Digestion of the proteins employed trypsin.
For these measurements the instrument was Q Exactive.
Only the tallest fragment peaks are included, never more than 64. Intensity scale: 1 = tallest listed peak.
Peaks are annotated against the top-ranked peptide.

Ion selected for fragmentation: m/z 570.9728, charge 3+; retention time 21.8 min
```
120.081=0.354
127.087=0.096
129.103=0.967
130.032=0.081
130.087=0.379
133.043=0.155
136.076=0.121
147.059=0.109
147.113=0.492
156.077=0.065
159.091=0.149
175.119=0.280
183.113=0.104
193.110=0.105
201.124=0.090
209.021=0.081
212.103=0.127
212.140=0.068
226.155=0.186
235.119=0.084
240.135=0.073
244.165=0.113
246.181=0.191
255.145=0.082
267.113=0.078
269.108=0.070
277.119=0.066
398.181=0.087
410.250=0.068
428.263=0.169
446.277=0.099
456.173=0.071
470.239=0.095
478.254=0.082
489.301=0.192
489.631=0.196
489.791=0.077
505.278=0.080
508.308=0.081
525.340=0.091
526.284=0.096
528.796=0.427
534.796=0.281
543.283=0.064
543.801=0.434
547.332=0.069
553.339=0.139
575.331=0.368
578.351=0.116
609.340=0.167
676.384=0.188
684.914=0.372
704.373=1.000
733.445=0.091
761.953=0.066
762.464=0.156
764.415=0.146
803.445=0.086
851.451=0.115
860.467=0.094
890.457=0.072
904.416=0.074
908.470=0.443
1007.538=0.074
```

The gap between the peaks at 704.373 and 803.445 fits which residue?
A gap of 99.072 fits valine (V), residue mass 99.068.

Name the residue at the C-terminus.
Lysine, i.e. K.

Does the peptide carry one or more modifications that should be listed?
No modifications to list.

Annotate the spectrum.
704.37 = b6; 129.10 = y1-H2O; 147.11 = y1; 908.47 = y9; 130.09 = y1-NH3; 575.33 = b5; 120.08 = b2-NH3 2+; 428.26 = b4; 764.42 = y7; 578.35 = y5; 851.45 = y8; 860.47 = b8; 803.45 = b7; 1007.54 = y10; 890.46 = y9-H2O; 547.33 = a5; 410.25 = b4-H2O

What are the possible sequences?
RVATFEVGSGETTTKK 99%

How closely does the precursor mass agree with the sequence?
+1.0 ppm, based on a calculated m/z of 570.9722.